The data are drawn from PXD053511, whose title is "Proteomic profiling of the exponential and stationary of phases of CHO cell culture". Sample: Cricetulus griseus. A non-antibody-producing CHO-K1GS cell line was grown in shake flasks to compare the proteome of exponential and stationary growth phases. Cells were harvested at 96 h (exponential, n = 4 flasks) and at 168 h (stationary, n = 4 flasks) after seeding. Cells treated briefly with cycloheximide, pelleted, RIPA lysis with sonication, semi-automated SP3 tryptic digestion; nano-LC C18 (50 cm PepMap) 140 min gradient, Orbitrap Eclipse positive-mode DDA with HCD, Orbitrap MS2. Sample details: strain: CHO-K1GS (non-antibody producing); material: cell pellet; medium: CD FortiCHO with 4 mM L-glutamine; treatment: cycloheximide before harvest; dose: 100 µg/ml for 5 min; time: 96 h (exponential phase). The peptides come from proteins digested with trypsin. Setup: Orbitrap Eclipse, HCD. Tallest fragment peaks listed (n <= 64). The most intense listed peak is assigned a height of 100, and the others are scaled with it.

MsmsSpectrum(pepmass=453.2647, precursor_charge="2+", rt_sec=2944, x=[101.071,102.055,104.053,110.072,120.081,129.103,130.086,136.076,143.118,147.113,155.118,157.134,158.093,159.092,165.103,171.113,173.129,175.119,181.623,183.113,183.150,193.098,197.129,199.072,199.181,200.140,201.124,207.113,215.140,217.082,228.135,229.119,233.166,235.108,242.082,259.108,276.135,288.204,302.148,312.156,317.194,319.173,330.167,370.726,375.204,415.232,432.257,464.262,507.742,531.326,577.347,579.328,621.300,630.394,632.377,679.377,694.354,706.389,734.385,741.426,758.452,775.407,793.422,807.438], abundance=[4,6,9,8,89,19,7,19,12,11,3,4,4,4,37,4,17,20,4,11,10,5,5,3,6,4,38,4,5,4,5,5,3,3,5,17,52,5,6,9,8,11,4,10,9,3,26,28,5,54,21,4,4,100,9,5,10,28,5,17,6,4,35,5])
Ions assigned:
101.07,imm. Q
120.08,imm. F
158.09,y1-17
173.13,internal LS-28
175.12,y1
183.11,internal LS-18
200.14,internal QV-28
201.12,internal LS
228.14,internal QV
259.11,b2-17
276.14,b2
302.15,y3-17
319.17,y3
370.73,y7-18(2+)
375.20,b3
415.23,y4-17
432.26,y4
531.33,y5
630.39,y6
741.43,y7-17
758.45,y7
Match: FQVVLSGR [99%]
Modified residues: none
Error: +2.0 ppm
Explained intensity: 56%
Backbone bonds with an ion: 6 of 7
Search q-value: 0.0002
Precursor neutral mass: 904.515 Da
Stretches of unproven order: S6-G7